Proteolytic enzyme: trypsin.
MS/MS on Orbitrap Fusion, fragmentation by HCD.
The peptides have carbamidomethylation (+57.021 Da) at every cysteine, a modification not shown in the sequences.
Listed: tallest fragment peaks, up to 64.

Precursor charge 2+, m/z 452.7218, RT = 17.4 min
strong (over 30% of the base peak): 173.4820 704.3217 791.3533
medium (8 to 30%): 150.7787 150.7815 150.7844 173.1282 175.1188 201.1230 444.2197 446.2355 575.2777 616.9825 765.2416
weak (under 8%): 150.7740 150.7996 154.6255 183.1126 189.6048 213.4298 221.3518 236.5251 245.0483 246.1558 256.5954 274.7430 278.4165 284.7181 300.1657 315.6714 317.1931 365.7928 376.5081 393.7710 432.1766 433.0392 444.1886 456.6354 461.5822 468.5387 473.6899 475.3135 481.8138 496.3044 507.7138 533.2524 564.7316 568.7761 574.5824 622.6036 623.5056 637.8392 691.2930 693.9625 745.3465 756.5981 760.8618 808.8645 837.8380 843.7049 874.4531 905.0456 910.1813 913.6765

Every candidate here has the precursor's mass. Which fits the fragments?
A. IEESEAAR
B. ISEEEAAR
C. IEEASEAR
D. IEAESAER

B

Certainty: 99%
Ions assigned:
- 791.3533: y7+
- 704.3217: y6+
- 175.1188: y1+
- 575.2777: y5+
- 201.1230: b2+
- 446.2355: y4+
- 173.1282: a2+
- 300.1657: y3-NH3+
- 246.1558: y2+
- 183.1126: b2-H2O+
- 317.1931: y3+